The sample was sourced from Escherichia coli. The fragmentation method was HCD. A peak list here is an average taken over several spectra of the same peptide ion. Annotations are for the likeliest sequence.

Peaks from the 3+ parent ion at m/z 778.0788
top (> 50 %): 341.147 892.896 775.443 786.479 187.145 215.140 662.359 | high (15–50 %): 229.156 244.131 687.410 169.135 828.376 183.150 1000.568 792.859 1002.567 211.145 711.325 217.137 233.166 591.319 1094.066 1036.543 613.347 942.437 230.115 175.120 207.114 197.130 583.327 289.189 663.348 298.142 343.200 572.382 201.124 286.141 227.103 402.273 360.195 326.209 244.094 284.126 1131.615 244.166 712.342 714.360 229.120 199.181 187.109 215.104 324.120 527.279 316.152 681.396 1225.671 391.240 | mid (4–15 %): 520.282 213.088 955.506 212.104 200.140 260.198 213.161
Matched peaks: 260.198 = y2 +LK; 391.240 = y3 +M; 520.282 = y4 +E; 591.319 = y5 +A; 662.359 = y6 +A; 775.443 = y7 +L; 1002.567 = y9 +NL; 1131.615 = y10 +E; 215.140 = b2 +TL; 343.200 = b3 +Q; 681.396 = b6 +PQL; 197.130 = b2-H2O; 1036.543 = b10-H2O; 187.145 = a2
ID: TLQPQLSQASFENLLAAEMLK (0.99)
PTMs: none
Calculated monoisotopic mass: 2331.2144 Da
From protein: tRNA 2-selenouridine synthase (selU, P33667)
Position in protein: 182-202
Stretches of unproven order: T1-L2, P4-L6, S7-F11, N13-L14, L20-K21